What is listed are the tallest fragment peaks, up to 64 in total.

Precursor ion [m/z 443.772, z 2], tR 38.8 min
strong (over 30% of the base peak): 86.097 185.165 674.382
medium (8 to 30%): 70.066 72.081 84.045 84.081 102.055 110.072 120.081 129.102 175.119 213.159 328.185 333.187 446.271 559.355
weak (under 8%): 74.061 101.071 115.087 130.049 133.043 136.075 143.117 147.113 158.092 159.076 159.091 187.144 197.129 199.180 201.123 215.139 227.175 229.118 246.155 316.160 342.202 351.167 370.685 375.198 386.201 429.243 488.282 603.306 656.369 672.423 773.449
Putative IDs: {"LVDILSAR": "99%"}
PTMs: none
Formula: C39H71N11O12
Calculated mass: 885.5284 Da
Matched intensity: 77%
Cleavages seen: 7 of 7
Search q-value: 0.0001
Protein's organism: Toxoplasma gondii
Order not shown by the fragments: none
Ion assignments: imm(V) (72.081), imm(L/I) (86.097), y1-NH3 (158.092), internal-SA (159.076), y1 (175.119), a2 (185.165), internal-IL-CO (199.180), internal-LS (201.123), b2 (213.159), internal-IL (227.175), internal-DI (229.118), y2 (246.155), y3-NH3 (316.160), b3 (328.185), y3 (333.187), internal-DIL (342.202), y4-NH3 (429.243), y4 (446.271), y5 (559.355), y6-H2O (656.369), y6 (674.382), y7 (773.449)

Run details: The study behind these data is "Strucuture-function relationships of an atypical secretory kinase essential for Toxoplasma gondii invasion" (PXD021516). Species sampled: Toxoplasma gondii GT1. Cleaved with trypsin. Spectra from Q Exactive Plus.